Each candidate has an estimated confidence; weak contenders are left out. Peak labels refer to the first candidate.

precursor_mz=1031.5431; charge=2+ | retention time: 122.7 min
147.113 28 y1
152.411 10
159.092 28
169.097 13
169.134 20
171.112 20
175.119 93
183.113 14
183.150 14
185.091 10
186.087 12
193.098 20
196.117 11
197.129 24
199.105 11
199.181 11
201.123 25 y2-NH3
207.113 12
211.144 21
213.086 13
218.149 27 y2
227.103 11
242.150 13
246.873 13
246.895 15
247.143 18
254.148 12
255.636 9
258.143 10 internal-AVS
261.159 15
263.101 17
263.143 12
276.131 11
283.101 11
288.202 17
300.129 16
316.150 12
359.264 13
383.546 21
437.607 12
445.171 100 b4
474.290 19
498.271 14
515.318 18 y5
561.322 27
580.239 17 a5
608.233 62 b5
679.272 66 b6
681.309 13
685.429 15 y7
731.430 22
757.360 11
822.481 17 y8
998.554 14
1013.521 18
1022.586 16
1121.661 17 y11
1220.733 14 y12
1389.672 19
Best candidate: [Gln->pyro-Glu]-QAFDYAYVVLSHAVSPIAK
Estimated confidence: fairly high
Mods: cyclisation to pyroglutamate on the N-terminus; Formula: C98H144N22O27; Theoretical neutral mass: 2061.0571 Da; Bonds covered: 10 of 18; From protein: Terminal nucleotidyltransferase 4B (TENT4B, Q8NDF8); Protein positions: 382-400; Measured neutral mass: 2061.072 Da

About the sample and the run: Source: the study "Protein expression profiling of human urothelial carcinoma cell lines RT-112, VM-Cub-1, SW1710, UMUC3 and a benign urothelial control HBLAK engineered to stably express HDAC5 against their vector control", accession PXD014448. The sample derives from Homo sapiens. Experimental condition: strain: SW1710; material: cultured cells; genotype: empty vector control; health: urothelial carcinoma; medium: DMEM GlutaMAX with 10% fetal calf serum. Cleavage enzyme: trypsin. Measured on Q Exactive (HCD).